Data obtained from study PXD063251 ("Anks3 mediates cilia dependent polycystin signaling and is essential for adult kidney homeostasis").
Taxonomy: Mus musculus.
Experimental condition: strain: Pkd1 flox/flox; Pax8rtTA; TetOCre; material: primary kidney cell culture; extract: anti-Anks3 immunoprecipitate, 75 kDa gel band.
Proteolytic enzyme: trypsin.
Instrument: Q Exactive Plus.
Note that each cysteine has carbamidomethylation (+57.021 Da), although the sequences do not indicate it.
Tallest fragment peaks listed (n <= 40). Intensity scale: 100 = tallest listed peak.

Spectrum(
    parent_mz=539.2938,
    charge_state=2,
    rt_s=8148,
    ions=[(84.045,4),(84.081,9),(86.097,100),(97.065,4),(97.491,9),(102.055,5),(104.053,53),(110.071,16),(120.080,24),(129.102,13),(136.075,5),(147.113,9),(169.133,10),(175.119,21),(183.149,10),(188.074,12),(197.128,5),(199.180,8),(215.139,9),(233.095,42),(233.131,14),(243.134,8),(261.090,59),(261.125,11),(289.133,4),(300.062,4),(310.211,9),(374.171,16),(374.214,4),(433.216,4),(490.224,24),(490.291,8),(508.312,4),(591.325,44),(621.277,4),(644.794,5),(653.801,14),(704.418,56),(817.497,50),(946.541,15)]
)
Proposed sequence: MELLTALMR [very high, 99%]
Mods: none | Molecular formula: C46H84N12O13S2 | Precursor mass error: +0.8 ppm | Explained intensity: 68% | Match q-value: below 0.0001 | Neutral mass: 1076.573 Da | Residues whose order the peaks leave open: T5-M8
What each peak is: y1 (175.119), y5 (591.325), y6 (704.418), y7 (817.497), y8 (946.541), b2 (261.090), b3 (374.171), y2-NH3 (289.133), a2 (233.095), int LT-H2O (197.128), int LT (215.139), int EL (243.134), immonium E-H2O (84.045), immonium L/I (86.097), immonium E (102.055), immonium M (104.053)